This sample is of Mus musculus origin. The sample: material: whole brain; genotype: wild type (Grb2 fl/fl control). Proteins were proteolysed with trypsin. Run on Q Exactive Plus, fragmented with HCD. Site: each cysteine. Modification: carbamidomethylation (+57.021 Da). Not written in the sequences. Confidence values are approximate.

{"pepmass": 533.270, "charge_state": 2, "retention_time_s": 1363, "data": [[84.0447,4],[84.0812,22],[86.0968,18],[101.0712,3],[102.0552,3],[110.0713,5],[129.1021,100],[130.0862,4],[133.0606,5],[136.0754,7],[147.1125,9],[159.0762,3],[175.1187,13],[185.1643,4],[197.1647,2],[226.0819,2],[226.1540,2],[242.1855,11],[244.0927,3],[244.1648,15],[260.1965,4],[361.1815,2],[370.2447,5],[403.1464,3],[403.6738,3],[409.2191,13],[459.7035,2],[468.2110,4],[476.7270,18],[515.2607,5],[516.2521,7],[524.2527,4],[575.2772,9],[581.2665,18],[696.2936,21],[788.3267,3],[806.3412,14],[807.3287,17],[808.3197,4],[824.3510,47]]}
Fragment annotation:
175.1187	y1 +R
409.2191	y3 +SF
581.2665	y5 +GD
696.2936	y6 +D
824.3510	y7 +Q
476.7270	y8²⁺ +K
242.1855	b2 +LK
370.2447	b3 +Q
806.3412	y7-H2O
807.3287	y7-NH3
403.6738	y7-H2O²⁺
468.2110	y8-NH3²⁺
244.0927	int QD
84.0447	imm. Q-NH3
84.0812	imm. K-NH3
86.0968	imm. L/I
101.0712	imm. Q
Leading candidate: LKQDGDSFR - high, 99%
Monoisotopic mass: 1064.5251 Da
Matched intensity: 53%
Bonds covered: 6 of 8
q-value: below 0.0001
Protein match: Cytoplasmic dynein 1 heavy chain 1 (Dync1h1, Q9JHU4)
Position in protein: 680-688
Precursor neutral mass: 1064.525 Da
Residues the ladder does not order: G5-D6, S7-F8